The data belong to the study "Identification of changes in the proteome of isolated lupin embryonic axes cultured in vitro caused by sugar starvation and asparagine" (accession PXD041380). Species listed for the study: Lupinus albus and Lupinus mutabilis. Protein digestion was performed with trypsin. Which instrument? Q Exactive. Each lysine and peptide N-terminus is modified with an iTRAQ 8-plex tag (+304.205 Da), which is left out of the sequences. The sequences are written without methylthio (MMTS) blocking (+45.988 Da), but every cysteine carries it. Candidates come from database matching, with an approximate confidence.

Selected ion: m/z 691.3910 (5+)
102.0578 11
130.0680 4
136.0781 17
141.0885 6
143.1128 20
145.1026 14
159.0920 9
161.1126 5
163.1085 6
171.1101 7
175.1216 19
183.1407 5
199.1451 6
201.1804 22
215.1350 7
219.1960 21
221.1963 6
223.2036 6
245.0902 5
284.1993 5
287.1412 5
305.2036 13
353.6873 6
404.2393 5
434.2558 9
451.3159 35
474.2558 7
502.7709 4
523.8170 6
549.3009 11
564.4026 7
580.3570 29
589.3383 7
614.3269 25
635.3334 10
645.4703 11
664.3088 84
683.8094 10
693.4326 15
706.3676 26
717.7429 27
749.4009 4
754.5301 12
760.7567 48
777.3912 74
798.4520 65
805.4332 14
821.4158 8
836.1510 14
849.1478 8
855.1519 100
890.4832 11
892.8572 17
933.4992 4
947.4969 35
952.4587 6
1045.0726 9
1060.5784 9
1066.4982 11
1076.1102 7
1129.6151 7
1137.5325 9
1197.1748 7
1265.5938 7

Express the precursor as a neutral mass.
Result 3451.919 Da; calc: (m/z − 1.00728) × 5.

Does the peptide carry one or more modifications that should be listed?
Negative.

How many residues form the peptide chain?
Number of residues: 22.

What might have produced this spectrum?
DEDIIGILETDEVKDLKPLNDR
Confidence: 0.99

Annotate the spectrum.
855.15 y17³⁺ | 664.31 b3 | 777.39 b4 | 798.45 y15³⁺ | 760.76 y14³⁺ | 947.50 b6 | 580.36 y7²⁺ | 717.74 y13³⁺ | 614.33 y5 | 175.12 y1 | 892.86 y18³⁺ | 836.15 y16³⁺ | 890.48 b5 | 1060.58 b7 | 1076.11 y13²⁺ | 1197.17 y15²⁺ | 523.82 y6²⁺ | 749.40 a4
Probable co-eluting peptide: SENAVQANMELEFQR (3+), giving 635.33 b3 | 706.37 b4 | 805.43 b5 | 821.42 y6 | 952.46 y7 | 1066.50 y8 | 1137.53 y9 | 1265.59 y10